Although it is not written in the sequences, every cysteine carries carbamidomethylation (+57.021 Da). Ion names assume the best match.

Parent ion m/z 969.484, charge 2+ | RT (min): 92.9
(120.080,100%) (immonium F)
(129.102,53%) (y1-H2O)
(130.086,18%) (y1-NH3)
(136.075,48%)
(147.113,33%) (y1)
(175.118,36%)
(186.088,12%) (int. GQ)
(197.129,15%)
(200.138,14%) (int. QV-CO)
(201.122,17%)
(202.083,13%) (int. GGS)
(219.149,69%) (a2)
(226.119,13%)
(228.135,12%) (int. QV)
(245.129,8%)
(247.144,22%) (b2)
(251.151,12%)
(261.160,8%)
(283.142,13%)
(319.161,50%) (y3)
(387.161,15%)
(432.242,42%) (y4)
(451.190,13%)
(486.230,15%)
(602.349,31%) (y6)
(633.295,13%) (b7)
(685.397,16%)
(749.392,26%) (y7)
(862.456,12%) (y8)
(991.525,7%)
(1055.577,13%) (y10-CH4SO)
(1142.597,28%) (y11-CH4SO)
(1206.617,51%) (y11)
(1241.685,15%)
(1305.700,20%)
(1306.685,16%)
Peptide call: FVGGSGQVSEQIM(+15.99)GLLGDK
Conf.: 0.99
Molecular formula: C83H136N22O29S; Cleavages seen: 9 of 18; Taxon: Rattus norvegicus; Measured neutral mass: 1936.953 Da

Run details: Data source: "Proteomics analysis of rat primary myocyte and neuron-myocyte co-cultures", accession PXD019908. Biological source: Rattus norvegicus. Proteolysis: trypsin. Mass spectrometer: Q Exactive.